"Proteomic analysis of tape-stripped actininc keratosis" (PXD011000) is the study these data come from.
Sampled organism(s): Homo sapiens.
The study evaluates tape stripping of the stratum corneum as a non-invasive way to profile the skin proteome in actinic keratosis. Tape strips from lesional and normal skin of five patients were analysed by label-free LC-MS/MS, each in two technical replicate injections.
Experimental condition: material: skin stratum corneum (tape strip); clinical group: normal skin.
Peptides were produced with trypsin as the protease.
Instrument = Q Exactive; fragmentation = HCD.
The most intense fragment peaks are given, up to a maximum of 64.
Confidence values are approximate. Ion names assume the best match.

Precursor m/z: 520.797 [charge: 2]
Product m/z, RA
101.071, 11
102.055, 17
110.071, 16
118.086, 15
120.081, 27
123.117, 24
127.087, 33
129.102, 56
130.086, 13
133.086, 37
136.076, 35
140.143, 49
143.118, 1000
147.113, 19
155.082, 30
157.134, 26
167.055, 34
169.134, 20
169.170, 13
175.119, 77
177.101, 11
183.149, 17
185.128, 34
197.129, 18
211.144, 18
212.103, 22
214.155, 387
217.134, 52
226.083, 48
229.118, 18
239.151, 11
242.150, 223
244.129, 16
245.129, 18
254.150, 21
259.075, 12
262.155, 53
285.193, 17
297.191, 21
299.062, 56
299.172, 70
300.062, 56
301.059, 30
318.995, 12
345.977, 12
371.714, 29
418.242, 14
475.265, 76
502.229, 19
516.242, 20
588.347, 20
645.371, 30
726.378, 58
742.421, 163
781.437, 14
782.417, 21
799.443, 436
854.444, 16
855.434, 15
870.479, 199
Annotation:
| m/z | ion |
|---|---|
| 175.119 | y1 +R |
| 418.242 | y4 +SGV |
| 475.265 | y5 +G |
| 588.347 | y6 +L |
| 645.371 | y7 +G |
| 742.421 | y8 +P |
| 371.714 | y8²⁺ |
| 799.443 | y9 +G |
| 870.479 | y10 +A |
| 242.150 | b2 +(+57.02)-IA |
| 299.172 | b3 +G |
| 781.437 | y9-H2O |
| 782.417 | y9-NH3 |
| 143.118 | a1 |
| 214.155 | a2 |
| 127.087 | internal GP-CO |
| 155.082 | internal GP |
| 212.103 | internal GPG |
| 244.129 | internal SGV |
Suggested sequence: (+57.02)-IAGPGLGSGVR
Assignment confidence: 0.75
Close rivals: none
Measured neutral mass: 1039.579 Da